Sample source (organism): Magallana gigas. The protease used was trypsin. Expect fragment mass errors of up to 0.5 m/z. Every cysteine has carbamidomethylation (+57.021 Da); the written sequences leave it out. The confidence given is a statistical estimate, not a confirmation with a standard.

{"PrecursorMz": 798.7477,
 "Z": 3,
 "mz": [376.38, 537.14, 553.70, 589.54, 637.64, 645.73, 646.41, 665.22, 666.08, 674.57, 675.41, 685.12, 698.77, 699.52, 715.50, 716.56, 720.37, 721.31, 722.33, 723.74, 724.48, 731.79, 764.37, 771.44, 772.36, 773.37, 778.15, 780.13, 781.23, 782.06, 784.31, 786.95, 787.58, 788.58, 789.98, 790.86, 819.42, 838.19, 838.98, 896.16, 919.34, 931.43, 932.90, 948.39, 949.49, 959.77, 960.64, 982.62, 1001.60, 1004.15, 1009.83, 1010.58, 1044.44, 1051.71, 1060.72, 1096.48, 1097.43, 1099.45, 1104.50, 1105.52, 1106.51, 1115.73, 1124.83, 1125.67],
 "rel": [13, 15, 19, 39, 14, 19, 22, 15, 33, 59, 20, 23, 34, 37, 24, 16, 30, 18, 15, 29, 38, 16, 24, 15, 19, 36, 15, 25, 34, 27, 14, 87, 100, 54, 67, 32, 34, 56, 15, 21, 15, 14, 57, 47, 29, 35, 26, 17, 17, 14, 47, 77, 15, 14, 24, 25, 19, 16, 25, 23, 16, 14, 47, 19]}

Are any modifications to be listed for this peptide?
No, none.

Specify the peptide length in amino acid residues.
Residues: 22.

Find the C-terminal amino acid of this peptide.
It is lysine (K).

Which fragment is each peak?
b13^2+ 674.57; b16^2+ 838.19; b21^2+ 1124.83; y8 948.39; b19^2+ 1009.83; b11^2+ 589.54; b18^2+ 959.77; y7 819.42; y6 720.37; y8 13C 949.49; y10 1104.50; b20^2+ 1060.72; b12^2+ 645.73; y6 13C 721.31; y19^2+ 1044.44; b21-H2O^2+ 1115.73; y8-NH3 931.43; b20-H2O^2+ 1051.71

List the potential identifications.
HAVTNNLNLEALGVEVDQTTQK
Reliability: near certain, 99%

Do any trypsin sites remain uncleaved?
No site was missed.

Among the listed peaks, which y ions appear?
y6, y7, y8, y10 and y19.

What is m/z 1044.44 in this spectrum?
The ion y19^2+ gives the peak at m/z 1044.44; it corresponds to the last 19 residues (TNNLNLEALGVEVDQTTQK), charge 2+.